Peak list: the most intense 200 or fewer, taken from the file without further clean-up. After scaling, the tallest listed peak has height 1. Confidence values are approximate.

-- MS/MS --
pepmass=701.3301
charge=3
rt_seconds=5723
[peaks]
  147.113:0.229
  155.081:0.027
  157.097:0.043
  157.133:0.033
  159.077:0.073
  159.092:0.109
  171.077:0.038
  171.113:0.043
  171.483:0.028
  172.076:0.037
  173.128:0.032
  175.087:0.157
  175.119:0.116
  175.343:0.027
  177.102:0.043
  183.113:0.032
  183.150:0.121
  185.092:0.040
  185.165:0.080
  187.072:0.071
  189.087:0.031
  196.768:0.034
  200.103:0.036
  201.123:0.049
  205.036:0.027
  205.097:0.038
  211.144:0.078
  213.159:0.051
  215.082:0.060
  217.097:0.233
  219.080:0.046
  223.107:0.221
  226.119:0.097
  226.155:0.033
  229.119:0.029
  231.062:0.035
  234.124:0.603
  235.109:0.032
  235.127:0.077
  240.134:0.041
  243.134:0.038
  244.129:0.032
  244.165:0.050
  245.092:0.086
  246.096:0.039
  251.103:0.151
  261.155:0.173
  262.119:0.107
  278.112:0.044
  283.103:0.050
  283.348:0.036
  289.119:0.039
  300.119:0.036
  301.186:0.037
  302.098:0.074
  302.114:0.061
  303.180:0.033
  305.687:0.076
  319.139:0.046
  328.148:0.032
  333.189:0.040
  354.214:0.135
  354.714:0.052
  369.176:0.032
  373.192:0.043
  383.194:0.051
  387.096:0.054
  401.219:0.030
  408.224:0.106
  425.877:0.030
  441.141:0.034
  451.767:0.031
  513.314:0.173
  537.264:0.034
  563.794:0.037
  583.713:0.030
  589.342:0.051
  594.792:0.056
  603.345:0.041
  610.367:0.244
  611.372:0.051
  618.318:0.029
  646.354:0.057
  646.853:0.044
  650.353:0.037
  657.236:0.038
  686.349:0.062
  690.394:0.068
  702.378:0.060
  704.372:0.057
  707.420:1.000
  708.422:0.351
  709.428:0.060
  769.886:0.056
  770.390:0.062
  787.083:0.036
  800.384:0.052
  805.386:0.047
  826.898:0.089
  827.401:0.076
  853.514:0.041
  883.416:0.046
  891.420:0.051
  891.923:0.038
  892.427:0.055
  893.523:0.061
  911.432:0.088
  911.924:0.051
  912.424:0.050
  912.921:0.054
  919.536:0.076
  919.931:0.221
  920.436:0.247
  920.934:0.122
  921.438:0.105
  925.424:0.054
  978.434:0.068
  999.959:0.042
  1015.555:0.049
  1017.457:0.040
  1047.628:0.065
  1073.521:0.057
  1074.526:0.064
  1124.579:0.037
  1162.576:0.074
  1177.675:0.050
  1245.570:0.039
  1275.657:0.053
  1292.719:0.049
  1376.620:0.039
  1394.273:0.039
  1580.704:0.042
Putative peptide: SYIGMGYYNC(cam)SVPPPIQR
Conf.: 0.90
Chemical formula: C94H140N24O27S2
Mass error: -3.6 ppm
Explained intensity: 27%
Bonds covered: 7 of 17
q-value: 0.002
Protein's organism: Dicentrarchus labrax
Measured neutral mass: 2100.968 Da
Order taken from the database: S1-Y2, I3-C10, S11-V12, P15-I16
Peaks accounted for:
y1 175.119
y2 303.180
y4 513.314
y5 610.367
y5(2+) 305.687
y6 707.420
y6(2+) 354.214
y8 893.523
b2 251.103
y6-NH3 690.394
a2 223.107
y6(2+) iso1 354.714
y5 iso1 611.372
y6 iso1 708.422
y6 iso2 709.428

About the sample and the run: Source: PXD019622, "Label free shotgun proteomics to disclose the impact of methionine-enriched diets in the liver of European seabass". Sample source (organism): Dicentrarchus labrax. Recorded for this sample: material: liver; time: 85 days of feeding. Proteolysis: trypsin. Spectra were acquired on Q Exactive.